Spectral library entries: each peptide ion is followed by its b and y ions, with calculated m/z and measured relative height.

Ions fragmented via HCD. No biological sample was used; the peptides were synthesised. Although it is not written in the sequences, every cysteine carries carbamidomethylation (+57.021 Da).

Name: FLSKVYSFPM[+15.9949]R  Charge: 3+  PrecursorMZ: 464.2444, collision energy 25
175.1190 4 y1
210.1072 27 y3²⁺
261.1598 18 b2
283.6414 5 y4²⁺
322.1544 3 y2
369.7129 1 b6²⁺
413.2289 3 b7²⁺
419.2071 100 y3
476.2867 2 b4
522.2708 7 y8²⁺
565.7868 96 y9²⁺
566.2755 61 y4
575.3552 5 b5
622.3288 38 y10²⁺
653.3076 24 y5
738.4185 3 b6
816.3709 25 y6
825.4505 23 b7
915.4393 20 y7
972.5189 2 b8

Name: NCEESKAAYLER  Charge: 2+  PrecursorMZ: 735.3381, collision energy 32
175.1190 62 y1
275.0808 68 b2
304.1616 9 y2
404.1234 34 b3
417.2456 17 y3
469.2587 4 y8²⁺
533.1660 13 b4
533.7800 2 y9²⁺
580.3090 32 y4
598.3013 11 y10²⁺
651.3461 53 y5
678.3167 36 y11²⁺
722.3832 100 y6
819.3301 4 b7
850.4781 38 y7
937.5101 79 y8
1053.4305 2 b9
1066.5527 62 y9
1195.5953 49 y10

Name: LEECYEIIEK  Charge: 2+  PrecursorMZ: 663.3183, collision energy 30
147.1128 29 y1
243.1339 89 b2
276.1554 23 y2
372.1765 11 b3
389.2395 32 y3
477.7337 4 y7²⁺
502.3235 29 y4
631.3661 25 y5
695.2705 14 b5
794.4294 46 y6
824.3131 7 b6
937.3972 9 b7
954.4601 59 y7
1083.5027 100 y8
1212.5453 29 y9

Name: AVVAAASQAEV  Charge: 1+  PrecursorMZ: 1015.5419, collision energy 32
171.1128 36 b2
270.1812 72 b3
318.1660 9 y3
341.2183 84 b4
412.2554 100 b5
446.2245 4 y4
483.2926 50 b6
533.2566 4 y5
570.3246 17 b7
698.3832 12 b8
769.4203 18 b9